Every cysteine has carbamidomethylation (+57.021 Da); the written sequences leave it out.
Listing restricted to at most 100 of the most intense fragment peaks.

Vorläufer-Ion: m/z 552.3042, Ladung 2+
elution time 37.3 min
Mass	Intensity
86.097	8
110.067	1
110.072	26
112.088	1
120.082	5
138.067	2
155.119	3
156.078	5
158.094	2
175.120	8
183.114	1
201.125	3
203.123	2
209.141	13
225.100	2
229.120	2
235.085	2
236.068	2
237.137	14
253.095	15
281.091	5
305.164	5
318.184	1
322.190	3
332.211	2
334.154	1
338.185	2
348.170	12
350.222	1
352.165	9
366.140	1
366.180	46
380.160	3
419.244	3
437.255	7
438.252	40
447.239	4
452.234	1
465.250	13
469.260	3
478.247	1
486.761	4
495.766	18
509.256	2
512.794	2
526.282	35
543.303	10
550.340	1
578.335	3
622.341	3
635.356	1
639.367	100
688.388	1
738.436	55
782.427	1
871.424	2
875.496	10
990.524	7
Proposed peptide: IDHVLGFFR 0.99
Modified residues: none
Calculated mass: 1102.5924 Da
Precursor mass error: +1.3 ppm
Cleavages seen: 8 of 8
Observed mass: 1102.594 Da
Residues the ladder does not order: none
Marked peaks: [(175.12, "y(1)"), (322.19, "y(2)"), (469.26, "y(3)"), (526.28, "y(4)"), (639.37, "y(5)"), (738.44, "y(6)"), (875.50, "y(7)"), (438.25, "y(7)++"), (990.52, "y(8)"), (495.77, "y(8)++"), (229.12, "b(2)"), (366.18, "b(3)"), (465.25, "b(4)"), (578.34, "b(5)"), (635.36, "b(6)"), (318.18, "b(6)++"), (782.43, "b(7)"), (158.09, "y(1)-NH3"), (305.16, "y(2)-NH3"), (452.23, "y(3)-NH3"), (509.26, "y(4)-NH3"), (622.34, "y(5)-NH3"), (486.76, "y(8)-H2O++"), (348.17, "b(3)-H2O"), (447.24, "b(4)-H2O"), (201.13, "a(2)"), (338.19, "a(3)"), (437.26, "a(4)"), (550.34, "a(5)"), (543.30, "p-H2O++"), (209.14, "int(HV-CO)"), (225.10, "int(DH-CO)"), (237.14, "int(HV)"), (253.10, "int(DH)"), (350.22, "int(HVL)"), (352.17, "int(DHV)"), (86.10, "immonium L/I"), (110.07, "immonium H"), (112.09, "immonium R-NH3"), (120.08, "immonium F")]

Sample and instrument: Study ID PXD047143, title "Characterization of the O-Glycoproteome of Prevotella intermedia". The sample was prepared from Prevotella intermedia ATCC 25611 = DSM 20706. Protein digestion was performed with trypsin. MS used: Orbitrap Fusion Lumos.